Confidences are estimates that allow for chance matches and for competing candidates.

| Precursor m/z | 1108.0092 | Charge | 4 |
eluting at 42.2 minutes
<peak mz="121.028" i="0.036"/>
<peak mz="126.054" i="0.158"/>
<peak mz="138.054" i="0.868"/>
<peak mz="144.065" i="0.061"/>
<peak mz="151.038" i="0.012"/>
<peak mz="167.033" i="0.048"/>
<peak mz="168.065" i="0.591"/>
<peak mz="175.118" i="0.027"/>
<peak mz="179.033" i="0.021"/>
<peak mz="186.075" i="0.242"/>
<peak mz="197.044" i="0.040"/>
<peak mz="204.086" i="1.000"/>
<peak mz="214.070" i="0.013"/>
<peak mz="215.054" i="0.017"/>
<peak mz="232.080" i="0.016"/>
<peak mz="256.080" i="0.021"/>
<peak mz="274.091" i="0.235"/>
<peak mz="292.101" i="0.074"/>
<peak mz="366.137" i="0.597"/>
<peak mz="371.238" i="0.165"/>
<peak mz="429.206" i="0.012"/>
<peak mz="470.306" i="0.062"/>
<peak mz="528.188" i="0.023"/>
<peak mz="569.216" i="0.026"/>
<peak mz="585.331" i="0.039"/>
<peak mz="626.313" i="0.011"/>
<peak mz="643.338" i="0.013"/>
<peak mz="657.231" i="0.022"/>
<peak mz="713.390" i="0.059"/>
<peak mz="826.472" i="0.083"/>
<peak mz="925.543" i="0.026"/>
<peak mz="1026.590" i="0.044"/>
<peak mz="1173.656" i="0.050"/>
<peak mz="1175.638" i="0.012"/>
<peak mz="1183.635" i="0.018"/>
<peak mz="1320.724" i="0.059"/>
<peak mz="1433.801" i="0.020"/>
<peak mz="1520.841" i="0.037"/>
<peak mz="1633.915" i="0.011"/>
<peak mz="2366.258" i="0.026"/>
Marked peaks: nothing assigned
Ranking: none found

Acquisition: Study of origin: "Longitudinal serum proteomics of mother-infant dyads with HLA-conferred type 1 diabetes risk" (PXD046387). Organism: Homo sapiens. Sample conditions: material: cord blood serum; clinical group: HLA-conferred type 1 diabetes risk; time: birth. The enzyme used for digestion was trypsin. Instrument: Q Exactive HF, HCD.